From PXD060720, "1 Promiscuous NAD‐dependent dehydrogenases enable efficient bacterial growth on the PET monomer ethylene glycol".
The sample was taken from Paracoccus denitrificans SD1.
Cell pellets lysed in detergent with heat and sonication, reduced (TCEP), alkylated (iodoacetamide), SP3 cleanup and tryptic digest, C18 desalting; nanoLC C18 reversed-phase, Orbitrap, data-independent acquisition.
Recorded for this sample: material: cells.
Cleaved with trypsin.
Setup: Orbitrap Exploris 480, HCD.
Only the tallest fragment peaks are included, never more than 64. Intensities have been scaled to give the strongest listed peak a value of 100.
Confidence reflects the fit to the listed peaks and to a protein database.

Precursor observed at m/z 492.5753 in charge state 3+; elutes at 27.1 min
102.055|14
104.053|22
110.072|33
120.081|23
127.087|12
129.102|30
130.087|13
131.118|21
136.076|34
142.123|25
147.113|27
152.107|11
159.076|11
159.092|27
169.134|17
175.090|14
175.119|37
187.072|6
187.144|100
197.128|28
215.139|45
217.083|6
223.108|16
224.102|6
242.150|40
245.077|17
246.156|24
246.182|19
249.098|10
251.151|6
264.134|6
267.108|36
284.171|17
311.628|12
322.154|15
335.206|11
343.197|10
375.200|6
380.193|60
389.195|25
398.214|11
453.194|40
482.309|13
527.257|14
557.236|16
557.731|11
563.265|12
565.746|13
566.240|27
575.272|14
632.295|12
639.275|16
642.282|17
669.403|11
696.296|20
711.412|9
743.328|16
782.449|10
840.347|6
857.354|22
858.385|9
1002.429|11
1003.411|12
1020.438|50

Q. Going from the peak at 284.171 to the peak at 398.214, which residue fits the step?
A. That is a gap of 114.043, so it matches asparagine (N) (residue mass 114.043).

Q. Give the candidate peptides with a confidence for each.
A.
#1 LTLQYNTDENHK: 0.99

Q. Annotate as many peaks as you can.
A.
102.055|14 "imm E"
104.053|22 "?"
110.072|33 "imm H"
120.081|23 "?"
127.087|12 "?"
129.102|30 "y1-H2O"
130.087|13 "y1-NH3"
131.118|21 "?"
136.076|34 "imm Y"
142.123|25 "?"
147.113|27 "y1"
152.107|11 "?"
159.076|11 "?"
159.092|27 "?"
169.134|17 "?"
175.090|14 "?"
175.119|37 "?"
187.072|6 "?"
187.144|100 "a2"
197.128|28 "b2-H2O"
215.139|45 "b2"
217.083|6 "?"
223.108|16 "?"
224.102|6 "?"
242.150|40 "?"
245.077|17 "?"
246.156|24 "?"
246.182|19 "?"
249.098|10 "?"
251.151|6 "?"
264.134|6 "y4^2"
267.108|36 "?"
284.171|17 "y2"
311.628|12 "?"
322.154|15 "?"
335.206|11 "?"
343.197|10 "internal-TLQ"
375.200|6 "?"
380.193|60 "?"
389.195|25 "?"
398.214|11 "y3"
453.194|40 "?"
482.309|13 "?"
527.257|14 "y4"
557.236|16 "?"
557.731|11 "?"
563.265|12 "?"
565.746|13 "y9-H2O^2"
566.240|27 "y9-NH3^2"
575.272|14 "?"
632.295|12 "?"
639.275|16 "?"
642.282|17 "y5"
669.403|11 "?"
696.296|20 "?"
711.412|9 "?"
743.328|16 "y6"
782.449|10 "?"
840.347|6 "y7-NH3"
857.354|22 "?"
858.385|9 "?"
1002.429|11 "y8-H2O"
1003.411|12 "y8-NH3"
1020.438|50 "y8"

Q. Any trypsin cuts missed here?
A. None present.